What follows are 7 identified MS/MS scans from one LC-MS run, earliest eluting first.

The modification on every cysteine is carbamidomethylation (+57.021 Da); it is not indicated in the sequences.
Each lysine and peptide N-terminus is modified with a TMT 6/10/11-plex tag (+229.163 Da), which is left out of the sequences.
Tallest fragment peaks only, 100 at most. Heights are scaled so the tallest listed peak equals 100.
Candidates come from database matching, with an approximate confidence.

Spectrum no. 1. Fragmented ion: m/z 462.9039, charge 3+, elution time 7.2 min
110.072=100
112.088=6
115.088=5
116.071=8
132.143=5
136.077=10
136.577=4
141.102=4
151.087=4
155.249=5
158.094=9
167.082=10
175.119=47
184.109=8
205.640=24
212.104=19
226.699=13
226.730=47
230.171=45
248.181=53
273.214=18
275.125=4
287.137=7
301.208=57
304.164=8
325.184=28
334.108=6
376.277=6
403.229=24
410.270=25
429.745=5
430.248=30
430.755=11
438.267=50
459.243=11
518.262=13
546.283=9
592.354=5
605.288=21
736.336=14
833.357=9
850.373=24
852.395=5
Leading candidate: AHPNMSDVER at M+2 (probable)
Molecular formula: C54[13C]4H94N17[15N]O19S
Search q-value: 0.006
Fragment ions: 110.072 [H immonium] | 112.088 [R-NH3 immonium] | 158.094 [y1-NH3] | 175.119 [y1] | 184.109 [PN-CO internal] | 212.104 [PN internal] | 230.171 [intact tag] | 273.214 [a1] | 287.137 [y2-NH3] | 301.208 [b1] | 304.164 [y2] | 325.184 [b4^2] | 334.108 [MSD internal] | 403.229 [y3] | 410.270 [a2] | 438.267 [b2] | 518.262 [y4] | 605.288 [y5] | 736.336 [y6] | 833.357 [y7-NH3] | 850.373 [y7]

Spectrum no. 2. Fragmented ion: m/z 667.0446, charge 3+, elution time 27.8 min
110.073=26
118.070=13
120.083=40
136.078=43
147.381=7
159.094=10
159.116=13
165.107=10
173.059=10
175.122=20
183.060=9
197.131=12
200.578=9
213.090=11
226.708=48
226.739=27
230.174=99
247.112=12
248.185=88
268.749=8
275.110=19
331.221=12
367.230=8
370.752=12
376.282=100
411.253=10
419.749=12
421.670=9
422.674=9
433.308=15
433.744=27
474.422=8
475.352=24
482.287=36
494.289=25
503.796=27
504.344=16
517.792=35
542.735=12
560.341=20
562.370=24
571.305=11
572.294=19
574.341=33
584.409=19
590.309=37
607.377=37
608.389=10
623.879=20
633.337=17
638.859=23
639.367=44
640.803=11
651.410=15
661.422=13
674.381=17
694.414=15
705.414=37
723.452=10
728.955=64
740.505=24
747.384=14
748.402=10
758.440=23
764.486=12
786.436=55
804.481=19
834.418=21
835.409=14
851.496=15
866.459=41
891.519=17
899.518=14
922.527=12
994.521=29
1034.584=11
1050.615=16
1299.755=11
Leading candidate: TYISGDQLSVDDVK at M+1 (secure)
Molecular formula: C82[13C]8H146N18[15N]2O30
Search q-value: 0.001
Fragment ions: 136.078 [Y immonium] | 230.174 [intact tag] | 331.221 [b1] | 376.282 [y1] | 475.352 [y2] | 494.289 [b2] | 607.377 [b3] | 608.389 [b3+i] | 694.414 [b4] | 705.414 [y4] | 804.481 [y5] | 866.459 [b6] | 891.519 [y6] | 994.521 [b7]

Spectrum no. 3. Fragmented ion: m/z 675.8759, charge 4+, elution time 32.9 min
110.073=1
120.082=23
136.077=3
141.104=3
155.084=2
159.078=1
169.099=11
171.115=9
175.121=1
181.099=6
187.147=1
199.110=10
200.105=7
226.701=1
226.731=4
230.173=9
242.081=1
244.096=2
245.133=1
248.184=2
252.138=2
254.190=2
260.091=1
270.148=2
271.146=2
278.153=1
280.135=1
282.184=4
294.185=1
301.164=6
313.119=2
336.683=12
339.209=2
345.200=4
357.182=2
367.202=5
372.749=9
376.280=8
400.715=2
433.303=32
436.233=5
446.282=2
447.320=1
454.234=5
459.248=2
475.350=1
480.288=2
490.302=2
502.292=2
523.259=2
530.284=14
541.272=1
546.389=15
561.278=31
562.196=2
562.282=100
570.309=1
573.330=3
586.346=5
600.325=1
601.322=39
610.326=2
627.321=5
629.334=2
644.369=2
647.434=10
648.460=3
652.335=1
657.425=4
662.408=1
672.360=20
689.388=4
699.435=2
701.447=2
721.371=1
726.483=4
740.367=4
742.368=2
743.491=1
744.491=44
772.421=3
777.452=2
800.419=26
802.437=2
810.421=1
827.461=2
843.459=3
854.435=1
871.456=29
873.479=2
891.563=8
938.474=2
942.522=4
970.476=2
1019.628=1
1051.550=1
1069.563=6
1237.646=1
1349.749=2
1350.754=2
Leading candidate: DGGAAAQAPTPAIGDSAQFPTLGK at M+1 (secure)
Molecular formula: C113[13C]8H193N29[15N]2O38
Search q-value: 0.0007
Fragment ions: 120.082 [F immonium] | 141.104 [AP-CO internal] | 159.078 [SA internal] | 169.099 [AP internal] | 171.115 [IG internal] | 181.099 [PT-H2O internal] | 199.110 [PT internal] | 200.105 [AQ internal] | 230.173 [intact tag] | 242.081 [GDS-H2O internal] | 245.133 [FP internal] | 252.138 [APT-H2O internal] | 260.091 [GDS internal] | 270.148 [APT internal] | 271.146 [AAQ internal] | 282.184 [PAI internal] | 339.209 [PAIG internal] | 345.200 [b1] | 357.182 [AIGD internal] | 367.202 [APTP internal] | 372.749 [y5^2] | 376.280 [y1] | 433.303 [y2] | 446.282 [y6^2] | 454.234 [PAIGD internal] | 459.248 [b3] | 480.288 [PTPAI internal] | 502.292 [a4] | 530.284 [b4] | 541.272 [PAIGDS internal] | 546.389 [y3] | 573.330 [a5] | 601.322 [b5] | 644.369 [a6] | 647.434 [y4] | 672.360 [b6] | 726.483 [y5-H2O] | 744.491 [y5] | 772.421 [a7] | 800.419 [b7] | 843.459 [a8] | 854.435 [b8-NH3] | 871.456 [b8] | 891.563 [y6] | 1019.628 [y7] | 1051.550 [b10-H2O] | 1069.563 [b10] | 1237.646 [b12] | 1349.749 [y11] | 1350.754 [b13]

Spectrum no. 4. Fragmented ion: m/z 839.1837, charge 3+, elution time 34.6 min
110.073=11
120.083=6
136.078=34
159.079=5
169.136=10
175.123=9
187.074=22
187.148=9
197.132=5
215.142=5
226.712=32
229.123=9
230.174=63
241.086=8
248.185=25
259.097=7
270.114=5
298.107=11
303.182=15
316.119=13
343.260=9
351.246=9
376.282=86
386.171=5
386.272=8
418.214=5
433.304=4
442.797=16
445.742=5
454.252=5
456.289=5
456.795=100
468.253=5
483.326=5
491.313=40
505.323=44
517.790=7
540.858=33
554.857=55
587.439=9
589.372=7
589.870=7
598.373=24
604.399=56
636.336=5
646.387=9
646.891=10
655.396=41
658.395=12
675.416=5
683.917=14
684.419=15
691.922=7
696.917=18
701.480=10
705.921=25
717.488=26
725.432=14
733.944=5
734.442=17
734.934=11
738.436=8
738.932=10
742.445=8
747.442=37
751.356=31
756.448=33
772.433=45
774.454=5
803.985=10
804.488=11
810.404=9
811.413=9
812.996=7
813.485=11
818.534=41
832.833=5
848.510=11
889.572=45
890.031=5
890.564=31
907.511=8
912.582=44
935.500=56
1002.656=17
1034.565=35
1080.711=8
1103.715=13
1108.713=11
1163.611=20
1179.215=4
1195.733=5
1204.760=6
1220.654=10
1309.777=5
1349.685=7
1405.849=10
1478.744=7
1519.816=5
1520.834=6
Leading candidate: KGGPNPVSNTTLATILDK at M+2 (secure)
Molecular formula: C103[13C]12H196N25[15N]3O33
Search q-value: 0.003
Fragment ions: 169.136 [PV-CO internal] | 187.148 [TL-CO internal] | 197.132 [PV internal] | 215.142 [TL internal] | 229.123 [LD internal] | 230.174 [intact tag] | 351.246 [b3^2] | 376.282 [y1] | 456.795 [b5^2] | 491.313 [y2] | 505.323 [b6^2] | 554.857 [b7^2] | 587.439 [b1] | 589.372 [b8-H2O^2] | 589.870 [b8-H2O^2+i] | 598.373 [b8^2] | 604.399 [y3] | 646.387 [b9-H2O^2] | 646.891 [b9-NH3^2] | 655.396 [b9^2] | 696.917 [b10-H2O^2] | 701.480 [b3] | 705.921 [b10^2] | 717.488 [y4] | 747.442 [b11-H2O^2] | 756.448 [b11^2] | 803.985 [b12-H2O^2] | 804.488 [b12-H2O^2+i] | 812.996 [b12^2] | 813.485 [b12^2+i] | 818.534 [y5] | 832.833 [prec-NH3^3] | 848.510 [b13^2] | 889.572 [y6] | 890.031 [b14-H2O^2] | 890.564 [y6+i] | 912.582 [b5] | 1002.656 [y7] | 1080.711 [a7] | 1103.715 [y8] | 1108.713 [b7] | 1195.733 [b8] | 1204.760 [y9] | 1309.777 [b9] | 1405.849 [y11]

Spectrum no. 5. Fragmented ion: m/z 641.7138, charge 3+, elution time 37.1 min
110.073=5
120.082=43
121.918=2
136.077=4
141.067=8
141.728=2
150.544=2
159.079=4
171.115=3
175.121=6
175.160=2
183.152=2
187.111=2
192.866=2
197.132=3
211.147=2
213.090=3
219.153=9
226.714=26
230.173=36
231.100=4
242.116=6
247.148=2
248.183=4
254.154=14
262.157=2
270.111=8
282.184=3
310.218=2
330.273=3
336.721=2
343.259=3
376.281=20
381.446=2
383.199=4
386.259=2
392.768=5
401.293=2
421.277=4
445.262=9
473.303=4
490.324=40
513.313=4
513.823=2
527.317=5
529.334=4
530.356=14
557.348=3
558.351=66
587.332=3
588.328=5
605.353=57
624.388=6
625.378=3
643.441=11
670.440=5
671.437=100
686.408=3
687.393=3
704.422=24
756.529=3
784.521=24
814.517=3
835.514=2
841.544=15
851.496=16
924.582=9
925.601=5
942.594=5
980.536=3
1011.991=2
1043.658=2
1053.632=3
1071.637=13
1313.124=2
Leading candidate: GTGLILGTEFVDNK at M+1 (secure)
Molecular formula: C81[13C]8H146N18[15N]2O26
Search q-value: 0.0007
Fragment ions: 120.082 [F immonium] | 141.067 [TG-H2O internal] | 159.079 [TG internal] | 171.115 [GL internal] | 213.090 [TE-H2O internal] | 219.153 [FV-CO internal] | 230.173 [intact tag] | 231.100 [TE internal] | 247.148 [FV internal] | 376.281 [y1] | 445.262 [b3] | 490.324 [y2] | 530.356 [a4] | 558.351 [b4] | 588.328 [y3-NH3] | 605.353 [y3] | 643.441 [a5] | 671.437 [b5] | 686.408 [y4-H2O] | 687.393 [y4-NH3] | 704.422 [y4] | 756.529 [a6] | 784.521 [b6] | 841.544 [b7] | 851.496 [y5] | 924.582 [b8-H2O] | 942.594 [b8] | 980.536 [y6] | 1053.632 [b9-H2O] | 1071.637 [b9]

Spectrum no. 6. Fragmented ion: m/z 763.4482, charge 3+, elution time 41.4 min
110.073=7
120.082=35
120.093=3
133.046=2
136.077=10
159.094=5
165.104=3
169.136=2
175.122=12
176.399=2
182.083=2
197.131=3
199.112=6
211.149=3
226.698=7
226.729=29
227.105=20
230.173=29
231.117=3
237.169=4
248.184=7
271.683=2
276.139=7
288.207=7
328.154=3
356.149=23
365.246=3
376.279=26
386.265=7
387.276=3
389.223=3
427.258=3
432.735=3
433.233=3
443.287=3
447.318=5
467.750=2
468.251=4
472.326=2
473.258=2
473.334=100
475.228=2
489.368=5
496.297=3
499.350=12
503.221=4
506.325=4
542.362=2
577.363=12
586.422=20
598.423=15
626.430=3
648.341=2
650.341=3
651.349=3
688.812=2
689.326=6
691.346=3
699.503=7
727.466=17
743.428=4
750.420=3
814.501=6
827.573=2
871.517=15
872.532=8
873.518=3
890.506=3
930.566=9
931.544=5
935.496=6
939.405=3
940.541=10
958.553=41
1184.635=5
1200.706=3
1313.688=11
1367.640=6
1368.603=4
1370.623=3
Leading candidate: GVLVESGSPEEFQLLPK at M+1 (secure)
Molecular formula: C99[13C]8H173N21[15N]2O31
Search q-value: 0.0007
Fragment ions: 120.082 [F immonium] | 199.112 [PE-CO internal] | 211.149 [LP internal] | 227.105 [PE internal] | 230.173 [intact tag] | 237.169 [y2^2] | 276.139 [FQ internal] | 356.149 [PEE internal] | 376.279 [y1] | 386.265 [b2] | 387.276 [b2+i] | 389.223 [FQL internal] | 473.334 [y2] | 499.350 [b3] | 503.221 [PEEF internal] | 586.422 [y3] | 598.423 [b4] | 699.503 [y4] | 727.466 [b5] | 814.501 [b6] | 827.573 [y5] | 871.517 [b7] | 872.532 [b7+i] | 930.566 [a8] | 940.541 [b8-H2O] | 958.553 [b8] | 1184.635 [b10] | 1313.688 [b11]

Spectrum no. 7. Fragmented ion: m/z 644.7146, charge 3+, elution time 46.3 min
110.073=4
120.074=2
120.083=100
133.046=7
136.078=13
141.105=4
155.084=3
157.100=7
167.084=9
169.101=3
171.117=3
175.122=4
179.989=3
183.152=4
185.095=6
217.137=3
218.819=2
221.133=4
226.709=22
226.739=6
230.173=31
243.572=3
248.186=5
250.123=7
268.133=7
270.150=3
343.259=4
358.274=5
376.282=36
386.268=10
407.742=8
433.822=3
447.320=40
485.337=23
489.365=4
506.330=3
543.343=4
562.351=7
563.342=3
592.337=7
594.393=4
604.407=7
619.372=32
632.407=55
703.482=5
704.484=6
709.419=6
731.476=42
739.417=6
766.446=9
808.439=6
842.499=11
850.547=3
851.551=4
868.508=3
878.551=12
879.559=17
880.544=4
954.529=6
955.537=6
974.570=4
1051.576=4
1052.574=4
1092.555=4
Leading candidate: GVVFVFPSTFGDAK at M+3 (secure)
Molecular formula: C87[13C]8H143N17[15N]2O23
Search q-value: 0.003
Fragment ions: 120.083 [F immonium] | 157.100 [PS-CO internal] | 167.084 [PS-H2O internal] | 185.095 [PS internal] | 230.173 [intact tag] | 358.274 [a2] | 376.282 [y1] | 386.268 [b2] | 447.320 [y2] | 485.337 [b3] | 562.351 [y3] | 604.407 [a4] | 619.372 [y4] | 632.407 [b4] | 703.482 [a5] | 704.484 [a5+i] | 731.476 [b5] | 766.446 [y5] | 850.547 [a6] | 851.551 [a6+i] | 878.551 [b6] | 879.559 [b6+i] | 954.529 [y7] | 955.537 [y7+i] | 1051.576 [y8] | 1052.574 [y8+i]

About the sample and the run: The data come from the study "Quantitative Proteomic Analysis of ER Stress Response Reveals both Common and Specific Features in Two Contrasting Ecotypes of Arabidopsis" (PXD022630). Sample source (organism): Arabidopsis thaliana. The study compares the proteome response to endoplasmic reticulum stress, induced by tunicamycin, in seedlings of two Arabidopsis ecotypes (Col and Ler) differing in stress sensitivity, with a bzip28 bzip60 double mutant in the Col background as a further control. Untreated and treated seedlings were analysed in three biological replicates using TMT isobaric labelling, so each run holds a mix of conditions. Proteolysis was carried out with trypsin. These are HCD spectra acquired on Q Exactive.